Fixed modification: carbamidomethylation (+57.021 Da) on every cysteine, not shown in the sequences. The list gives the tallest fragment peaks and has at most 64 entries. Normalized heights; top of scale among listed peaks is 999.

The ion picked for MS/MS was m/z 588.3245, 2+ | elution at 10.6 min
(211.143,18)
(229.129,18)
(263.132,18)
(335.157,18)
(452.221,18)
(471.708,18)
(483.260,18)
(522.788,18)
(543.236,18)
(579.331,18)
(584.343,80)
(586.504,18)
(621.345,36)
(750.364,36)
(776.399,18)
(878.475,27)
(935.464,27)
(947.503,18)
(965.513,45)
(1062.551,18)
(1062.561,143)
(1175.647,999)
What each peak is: 211.143 is b2+; 229.129 is y2-NH3+; 483.260 is y8++; 522.788 is y9-H2O++; 621.345 is y5+; 750.364 is y6+; 878.475 is y7+; 947.503 is y8-H2O+; 965.513 is y8+; 1062.561 is y9+; 1175.647 is prec+
Proposed sequence: IPSKEEFVAR
Certainty: 0.99
Mods: none; Calculated mass: 1174.6346 Da; Bonds covered: 5 of 9; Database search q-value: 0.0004; Precursor neutral mass: 1174.634 Da; Order not shown by the fragments: E6-R10

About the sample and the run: The sample: organism: Schwanniomyces etchellsii; strain: CECT 11406; material: yeast cells. The peptides come from proteins digested with trypsin. Mass spectrometer: TripleTOF 6600+.